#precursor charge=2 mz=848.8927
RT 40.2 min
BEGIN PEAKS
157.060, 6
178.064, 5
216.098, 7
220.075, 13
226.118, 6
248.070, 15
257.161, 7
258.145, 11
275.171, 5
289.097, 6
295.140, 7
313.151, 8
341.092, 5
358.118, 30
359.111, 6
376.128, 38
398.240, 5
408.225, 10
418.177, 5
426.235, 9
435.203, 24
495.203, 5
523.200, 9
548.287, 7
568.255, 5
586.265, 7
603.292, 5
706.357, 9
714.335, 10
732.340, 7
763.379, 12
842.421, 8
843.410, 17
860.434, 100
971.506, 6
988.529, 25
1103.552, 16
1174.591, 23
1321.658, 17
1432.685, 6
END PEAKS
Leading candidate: C[Carbamidomethyl]SQFADKPGGTLC[Carbamidomethyl]QK
Reliability: almost certain, 99%
Molecular formula: C70H113N21O24S2; Mass error: -0.0 ppm; Cleavages seen: 11 of 14; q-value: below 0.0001; Order not shown by the fragments: C1-S2, G10-T11, Q14-K15
Interpreted peaks: internal SQ at 216.10 | a(2) at 220.08 | b(2) at 248.07 | y(2)-H2O at 257.16 | y(2)-NH3 at 258.15 | y(2) at 275.17 | internal C[Carbamidomethyl]Q at 289.10 | internal PGGT at 313.15 | b(3)-H2O at 358.12 | b(3) at 376.13 | y(3)-NH3 at 418.18 | internal PGGTL at 426.24 | y(3) at 435.20 | a(4) at 495.20 | b(4) at 523.20 | y(4) at 548.29 | internal PGGTLC[Carbamidomethyl] at 586.27 | y(6) at 706.36 | y(7) at 763.38 | y(8)-H2O at 842.42 | y(8)-NH3 at 843.41 | y(8) at 860.43 | y(9)-NH3 at 971.51 | y(9) at 988.53 | y(10) at 1103.55 | y(11) at 1174.59 | y(12) at 1321.66 | y(13)-NH3 at 1432.69

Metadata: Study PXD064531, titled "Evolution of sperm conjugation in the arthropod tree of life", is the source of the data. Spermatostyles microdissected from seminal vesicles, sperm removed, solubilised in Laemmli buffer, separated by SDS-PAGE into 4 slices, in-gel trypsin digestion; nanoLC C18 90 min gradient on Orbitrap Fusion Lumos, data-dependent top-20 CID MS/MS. Conditions of this sample: organism: Cuerna striata; material: spermatostyles (pooled from several males); extract: SDS-PAGE gel slice, in-gel tryptic digest; fraction: gel slice 2. The proteins were cleaved with trypsin. These spectra were measured on Orbitrap Fusion Lumos.